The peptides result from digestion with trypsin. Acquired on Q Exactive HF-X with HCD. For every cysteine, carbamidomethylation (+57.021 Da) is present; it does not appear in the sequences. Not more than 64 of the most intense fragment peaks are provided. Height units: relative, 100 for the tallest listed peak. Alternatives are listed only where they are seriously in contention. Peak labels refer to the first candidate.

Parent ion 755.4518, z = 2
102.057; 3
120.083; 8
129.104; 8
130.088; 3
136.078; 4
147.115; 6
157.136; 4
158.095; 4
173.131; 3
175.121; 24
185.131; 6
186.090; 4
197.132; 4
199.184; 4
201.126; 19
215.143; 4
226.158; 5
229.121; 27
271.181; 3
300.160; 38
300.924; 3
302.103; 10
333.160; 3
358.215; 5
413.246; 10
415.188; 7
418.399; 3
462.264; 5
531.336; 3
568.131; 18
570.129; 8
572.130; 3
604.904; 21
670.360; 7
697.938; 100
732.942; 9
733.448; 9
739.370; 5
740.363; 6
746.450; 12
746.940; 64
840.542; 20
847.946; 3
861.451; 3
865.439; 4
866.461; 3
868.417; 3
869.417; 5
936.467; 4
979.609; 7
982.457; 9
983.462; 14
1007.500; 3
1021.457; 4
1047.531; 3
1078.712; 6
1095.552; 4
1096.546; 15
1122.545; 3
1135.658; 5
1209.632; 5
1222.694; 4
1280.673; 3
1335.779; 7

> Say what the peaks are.
697.938 y13++; 746.940 parent-NH3++; 300.160 int(GEI); 175.121 y1; 604.904 y11++; 840.542 y8; 201.126 int(SL); 746.450 parent-H2O++; 302.103 b3; 1335.779 b13; 670.360 b6; 415.188 b4; 979.609 y9-NH3; 1135.658 b11; 358.215 y3-NH3; 197.132 int(PV); 1222.694 b12; 158.095 y1-NH3; 173.131 int(SL-CO); 531.336 y5; 271.181 y2-NH3; 102.057 immonium E

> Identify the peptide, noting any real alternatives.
{"N[+0.9840]GEIVRPVLGVSLR": "99%"}

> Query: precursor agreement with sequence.
That is an error of +14.3 ppm, since the calculated m/z is 755.4410.

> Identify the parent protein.
Serine protease (CKN69_02795, A0A2R8A4C0, Carnobacterium divergens), residues 368 to 381; number of other genes with the same peptide: 1.

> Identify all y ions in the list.
y1, y5, y8, y11 and y13.